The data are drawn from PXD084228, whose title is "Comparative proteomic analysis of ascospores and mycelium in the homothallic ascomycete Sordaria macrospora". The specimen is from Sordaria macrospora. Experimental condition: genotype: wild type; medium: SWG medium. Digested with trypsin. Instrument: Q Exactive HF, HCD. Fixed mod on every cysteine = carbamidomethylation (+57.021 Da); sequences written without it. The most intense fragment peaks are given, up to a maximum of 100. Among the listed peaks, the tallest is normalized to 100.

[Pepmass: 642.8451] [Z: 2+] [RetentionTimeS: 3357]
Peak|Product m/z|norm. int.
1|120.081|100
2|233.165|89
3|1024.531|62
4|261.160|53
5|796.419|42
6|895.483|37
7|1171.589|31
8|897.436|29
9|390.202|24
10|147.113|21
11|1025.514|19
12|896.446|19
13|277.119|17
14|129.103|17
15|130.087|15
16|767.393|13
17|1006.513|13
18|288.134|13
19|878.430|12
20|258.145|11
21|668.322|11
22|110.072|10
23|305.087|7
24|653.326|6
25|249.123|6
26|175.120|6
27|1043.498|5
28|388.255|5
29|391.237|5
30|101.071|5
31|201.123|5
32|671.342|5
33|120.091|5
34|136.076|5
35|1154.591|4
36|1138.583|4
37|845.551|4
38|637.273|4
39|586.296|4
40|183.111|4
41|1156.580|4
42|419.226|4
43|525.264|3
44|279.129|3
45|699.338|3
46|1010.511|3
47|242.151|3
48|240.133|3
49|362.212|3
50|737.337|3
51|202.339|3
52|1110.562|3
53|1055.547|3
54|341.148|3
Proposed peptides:
1) IFEVSLADLQK with a sodium ion in place of a proton (+21.982 Da) (unlocalised) [0.90]
Assigned peaks: 120.081 (immonium F) | 233.165 (a2) | 1024.531 (y9) | 261.160 (b2) | 796.419 (y7) | 895.483 (y8) | 1171.589 (y10) | 897.436 (b8) | 390.202 (b3) | 147.113 (y1) | 277.119 (internal FE) | 129.103 (y1-H2O) | 130.087 (y1-NH3) | 1006.513 (y9-H2O) | 258.145 (y2-NH3) | 249.123 (internal FE-CO) | 388.255 (y3) | 101.071 (immonium Q) | 201.123 (internal SL) | 1154.591 (y10-NH3) | 1138.583 (b10) | 586.296 (y10 2+) | 183.111 (internal SL-H2O) | 525.264 (y4) | 1010.511 (b9) | 242.151 (internal LQ) | 362.212 (a3)